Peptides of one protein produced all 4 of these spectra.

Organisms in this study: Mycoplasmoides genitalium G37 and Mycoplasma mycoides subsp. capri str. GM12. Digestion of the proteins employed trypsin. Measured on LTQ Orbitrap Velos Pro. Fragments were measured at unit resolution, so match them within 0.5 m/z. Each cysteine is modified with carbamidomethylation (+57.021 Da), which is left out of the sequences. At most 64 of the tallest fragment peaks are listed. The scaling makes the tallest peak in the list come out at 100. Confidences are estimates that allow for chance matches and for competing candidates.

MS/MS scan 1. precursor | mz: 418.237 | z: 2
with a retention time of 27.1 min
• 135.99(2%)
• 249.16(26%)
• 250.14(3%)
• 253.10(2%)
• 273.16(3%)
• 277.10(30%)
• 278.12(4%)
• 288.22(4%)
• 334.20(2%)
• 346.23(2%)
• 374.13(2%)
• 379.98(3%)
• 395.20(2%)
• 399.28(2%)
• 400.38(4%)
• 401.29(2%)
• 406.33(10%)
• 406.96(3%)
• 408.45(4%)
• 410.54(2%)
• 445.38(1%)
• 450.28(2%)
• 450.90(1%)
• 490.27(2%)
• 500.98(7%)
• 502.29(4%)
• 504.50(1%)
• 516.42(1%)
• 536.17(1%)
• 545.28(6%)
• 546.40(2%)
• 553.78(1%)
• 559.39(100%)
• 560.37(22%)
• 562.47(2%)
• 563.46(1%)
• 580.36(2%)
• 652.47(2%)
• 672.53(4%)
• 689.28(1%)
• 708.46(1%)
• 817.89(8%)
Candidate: YLGGVQAK
P(correct): 99%
Close rivals: none found
Assigned peaks:
  249.16 a_2
  277.10 b_2
  346.23 y_3
  502.29 y_5
  559.39 y_6
  560.37 y_6 isotope

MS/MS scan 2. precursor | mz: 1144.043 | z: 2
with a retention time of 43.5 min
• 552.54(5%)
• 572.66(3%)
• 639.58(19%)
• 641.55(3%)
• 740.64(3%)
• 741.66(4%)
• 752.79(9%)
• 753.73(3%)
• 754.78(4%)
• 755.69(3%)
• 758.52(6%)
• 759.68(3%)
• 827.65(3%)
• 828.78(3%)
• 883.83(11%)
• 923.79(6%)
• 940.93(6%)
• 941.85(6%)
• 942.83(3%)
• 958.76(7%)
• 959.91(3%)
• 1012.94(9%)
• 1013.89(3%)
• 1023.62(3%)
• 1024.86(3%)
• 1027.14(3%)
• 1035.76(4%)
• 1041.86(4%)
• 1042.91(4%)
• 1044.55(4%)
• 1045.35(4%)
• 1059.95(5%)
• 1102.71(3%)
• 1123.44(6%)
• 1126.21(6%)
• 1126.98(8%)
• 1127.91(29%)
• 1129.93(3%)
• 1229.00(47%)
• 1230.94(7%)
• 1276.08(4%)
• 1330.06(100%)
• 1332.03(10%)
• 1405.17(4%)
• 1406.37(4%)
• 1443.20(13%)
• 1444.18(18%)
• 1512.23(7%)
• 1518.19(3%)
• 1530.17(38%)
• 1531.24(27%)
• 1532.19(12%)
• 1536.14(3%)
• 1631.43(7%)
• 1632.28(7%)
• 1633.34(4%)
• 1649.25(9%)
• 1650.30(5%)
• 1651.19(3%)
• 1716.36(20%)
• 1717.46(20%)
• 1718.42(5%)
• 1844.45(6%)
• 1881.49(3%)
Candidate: VTNQEWSLTTDEMISYLEK
P(correct): 99%
Close rivals: none found
Assigned peaks:
  552.54 y_4
  572.66 b_5
  639.58 y_5
  740.64 b_6-18
  741.66 b_6-17
  752.79 y_6
  753.73 y_6 isotope
  758.52 b_6
  759.68 b_6 isotope
  827.65 b_7-18
  828.78 b_7-17
  883.83 y_7
  940.93 b_8-18
  941.85 b_8-17
  942.83 b_8-17 isotope
  958.76 b_8
  959.91 b_8 isotope
  1012.94 y_8
  1013.89 y_8 isotope
  1041.86 b_9-18
  1059.95 b_9
  1127.91 y_9
  1229.00 y_10
  1276.08 b_11
  1330.06 y_11
  1443.20 y_12
  1530.17 y_13
  1531.24 y_13 isotope
  1536.14 b_13
  1649.25 b_14
  1650.30 b_14 isotope

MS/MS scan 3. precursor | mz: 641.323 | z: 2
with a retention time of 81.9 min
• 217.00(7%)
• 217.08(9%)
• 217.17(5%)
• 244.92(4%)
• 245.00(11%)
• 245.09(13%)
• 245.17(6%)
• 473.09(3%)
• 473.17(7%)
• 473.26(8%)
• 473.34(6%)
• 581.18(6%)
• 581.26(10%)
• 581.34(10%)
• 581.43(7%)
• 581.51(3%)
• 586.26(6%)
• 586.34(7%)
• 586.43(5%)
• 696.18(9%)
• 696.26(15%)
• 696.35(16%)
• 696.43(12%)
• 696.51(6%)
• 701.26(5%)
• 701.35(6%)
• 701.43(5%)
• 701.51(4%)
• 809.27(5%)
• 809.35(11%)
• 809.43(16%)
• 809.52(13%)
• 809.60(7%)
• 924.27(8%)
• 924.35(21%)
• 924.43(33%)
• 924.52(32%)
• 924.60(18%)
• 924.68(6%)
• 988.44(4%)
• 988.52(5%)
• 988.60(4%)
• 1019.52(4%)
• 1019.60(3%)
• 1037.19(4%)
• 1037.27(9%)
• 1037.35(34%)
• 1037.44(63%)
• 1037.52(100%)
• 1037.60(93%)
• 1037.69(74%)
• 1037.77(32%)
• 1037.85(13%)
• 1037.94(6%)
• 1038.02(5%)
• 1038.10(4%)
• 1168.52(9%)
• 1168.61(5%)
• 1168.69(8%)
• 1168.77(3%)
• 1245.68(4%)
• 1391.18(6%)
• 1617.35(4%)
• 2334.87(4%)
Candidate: IMLDLDGTEFK
P(correct): 99%
Close rivals: none found
Assigned peaks:
  217.08 a_2
  245.09 b_2
  473.26 b_4
  581.26 y_5
  586.34 b_5
  696.35 y_6
  701.35 b_6
  809.43 y_7
  924.43 y_8
  988.52 b_9
  1019.52 y_9-18
  1037.52 y_9
  1168.52 y_10

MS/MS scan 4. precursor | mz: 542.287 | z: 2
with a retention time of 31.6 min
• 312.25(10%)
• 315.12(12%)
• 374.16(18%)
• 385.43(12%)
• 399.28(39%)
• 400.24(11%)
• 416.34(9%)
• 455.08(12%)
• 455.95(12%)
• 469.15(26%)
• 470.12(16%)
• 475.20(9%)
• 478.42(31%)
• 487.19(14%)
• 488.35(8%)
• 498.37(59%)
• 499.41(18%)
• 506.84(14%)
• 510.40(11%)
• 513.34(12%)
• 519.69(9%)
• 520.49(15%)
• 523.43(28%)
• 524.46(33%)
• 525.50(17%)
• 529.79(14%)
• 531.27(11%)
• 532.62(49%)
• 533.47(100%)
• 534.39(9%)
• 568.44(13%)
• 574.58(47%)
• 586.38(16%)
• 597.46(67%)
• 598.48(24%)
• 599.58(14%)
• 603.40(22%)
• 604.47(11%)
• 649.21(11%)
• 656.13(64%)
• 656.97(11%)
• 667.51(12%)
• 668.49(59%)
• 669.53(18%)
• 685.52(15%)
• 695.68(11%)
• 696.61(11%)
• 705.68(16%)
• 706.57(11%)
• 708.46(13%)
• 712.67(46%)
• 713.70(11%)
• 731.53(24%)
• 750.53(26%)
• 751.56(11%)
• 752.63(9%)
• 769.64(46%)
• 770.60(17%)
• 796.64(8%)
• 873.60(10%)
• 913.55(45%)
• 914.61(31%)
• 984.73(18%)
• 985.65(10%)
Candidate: AGWTAVVSHR
P(correct): 99%
Close rivals: none found
Assigned peaks:
  312.25 y_2
  315.12 b_3
  385.43 y_7^2+
  399.28 y_3
  400.24 y_3 isotope
  416.34 b_4
  478.42 y_8^2+
  498.37 y_4
  499.41 y_4 isotope
  506.84 y_9^2+
  533.47 prec-18^2+
  568.44 b_6-18
  586.38 b_6
  597.46 y_5
  598.48 y_5 isotope
  667.51 b_7-18
  668.49 y_6
  669.53 y_6 isotope
  685.52 b_7
  769.64 y_7
  770.60 y_7 isotope

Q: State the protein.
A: Enolase (eno, Q6MTZ2, Mycoplasma mycoides).

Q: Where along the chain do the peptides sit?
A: IMLDLDGTEFK (93-103), YLGGVQAK (133-140), VTNQEWSLTTDEMISYLEK (279-297), AGWTAVVSHR (380-389).

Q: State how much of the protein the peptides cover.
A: The covered part amounts to 48 of 451 residues (11%).